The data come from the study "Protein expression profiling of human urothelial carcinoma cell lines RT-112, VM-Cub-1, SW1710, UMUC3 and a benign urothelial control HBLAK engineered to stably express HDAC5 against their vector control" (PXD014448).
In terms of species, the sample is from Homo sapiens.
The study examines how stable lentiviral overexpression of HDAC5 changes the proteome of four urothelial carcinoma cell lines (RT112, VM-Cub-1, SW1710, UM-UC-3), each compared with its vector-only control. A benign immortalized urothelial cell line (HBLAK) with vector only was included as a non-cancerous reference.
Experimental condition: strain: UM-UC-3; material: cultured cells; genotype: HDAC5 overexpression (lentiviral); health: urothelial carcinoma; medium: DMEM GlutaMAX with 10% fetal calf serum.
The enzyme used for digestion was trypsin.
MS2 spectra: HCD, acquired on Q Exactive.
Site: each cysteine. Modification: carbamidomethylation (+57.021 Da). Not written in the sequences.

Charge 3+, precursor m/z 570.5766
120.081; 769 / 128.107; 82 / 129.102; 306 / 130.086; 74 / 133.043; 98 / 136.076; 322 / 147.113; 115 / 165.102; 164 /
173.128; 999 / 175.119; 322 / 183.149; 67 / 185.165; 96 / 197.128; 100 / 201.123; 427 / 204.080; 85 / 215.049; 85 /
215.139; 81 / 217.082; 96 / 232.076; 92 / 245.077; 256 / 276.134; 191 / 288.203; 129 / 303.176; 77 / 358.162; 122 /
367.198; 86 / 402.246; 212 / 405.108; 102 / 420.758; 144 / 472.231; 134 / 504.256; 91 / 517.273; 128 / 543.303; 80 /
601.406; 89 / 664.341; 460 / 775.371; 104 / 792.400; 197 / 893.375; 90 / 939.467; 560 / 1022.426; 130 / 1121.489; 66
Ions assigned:
y1-H2O 129.10
y1-NH3 130.09
immonium C(cam) 133.04
immonium Y 136.08
y1 147.11
a2 204.08
b2 232.08
y3 367.20
y4 504.26
y7 893.38
y8 1022.43
y9 1121.49
Likeliest peptide: ACDELVEEMEHYGK
Confidence in the match: very likely, 90%
Alternative assignments: none in contention
PTMs: only the fixed ones
Elemental formula: C71H108N18O27S2
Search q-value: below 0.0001
Source protein: Procollagen-lysine,2-oxoglutarate 5-dioxygenase 2 (PLOD2, O00469)
Organism: Homo sapiens
Measured neutral mass: 1708.708 Da
Order taken from the database: A1-C2, D3-L5, E8-E10, Y12-G13
Apparently also in the isolation window: TVFQFDVQR, 2+, precursor 570.30. Ions: y1 175.12, b2 201.12, y2 303.18, y3 402.25, y4 517.27, y5 664.34, y6 792.40, y7 939.47